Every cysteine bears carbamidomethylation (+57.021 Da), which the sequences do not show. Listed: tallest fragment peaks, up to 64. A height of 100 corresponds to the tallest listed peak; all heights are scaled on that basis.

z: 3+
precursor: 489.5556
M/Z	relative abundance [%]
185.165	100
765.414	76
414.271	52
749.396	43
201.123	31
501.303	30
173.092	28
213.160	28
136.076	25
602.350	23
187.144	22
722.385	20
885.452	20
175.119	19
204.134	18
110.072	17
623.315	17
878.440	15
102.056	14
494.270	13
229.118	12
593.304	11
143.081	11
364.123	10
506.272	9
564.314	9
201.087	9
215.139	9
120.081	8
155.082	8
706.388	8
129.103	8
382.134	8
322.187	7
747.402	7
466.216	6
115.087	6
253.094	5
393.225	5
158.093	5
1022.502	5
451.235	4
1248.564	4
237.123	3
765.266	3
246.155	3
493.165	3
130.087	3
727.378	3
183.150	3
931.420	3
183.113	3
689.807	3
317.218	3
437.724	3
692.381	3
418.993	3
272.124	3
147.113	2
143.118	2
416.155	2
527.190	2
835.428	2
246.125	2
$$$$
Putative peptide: AEEDHYVETFAR (confidence 99%)
Modifications: none | Molecular formula: C64H91N17O23 | Calculated monoisotopic mass: 1465.6474 Da | Precursor error: -1.6 ppm | Share of listed intensity explained: 28% | Backbone bonds with an ion: 9 of 11 | Observed mass: 1465.645 Da
Annotation: 175.12 y1 +R | 246.16 y2 +A | 393.23 y3 +F | 494.27 y4 +T | 623.32 y5 +E | 722.39 y6 +V | 885.45 y7 +Y | 1022.50 y8 +H | 201.09 b2 +AE | 158.09 y1-17 | 1248.56 y10-18 | 689.81 y11-17^2 | 173.09 a2 | 364.12 int(EDH-18) | 382.13 int(EDH) | 416.16 int(DHY) | 102.06 E immonium | 110.07 H immonium | 120.08 F immonium | 136.08 Y immonium

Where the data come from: The sample was sourced from Verticillium dahliae JR2. Recorded for this sample: strain: JR2; material: mycelium; medium: simulated xylem medium; time: 2 days; extract: GFP pull-down eluate. Protein digestion was performed with trypsin. Mass spectrometer used: Q Exactive HF. Where isotope peaks gave a fragment's charge, it was converted to its singly charged m/z.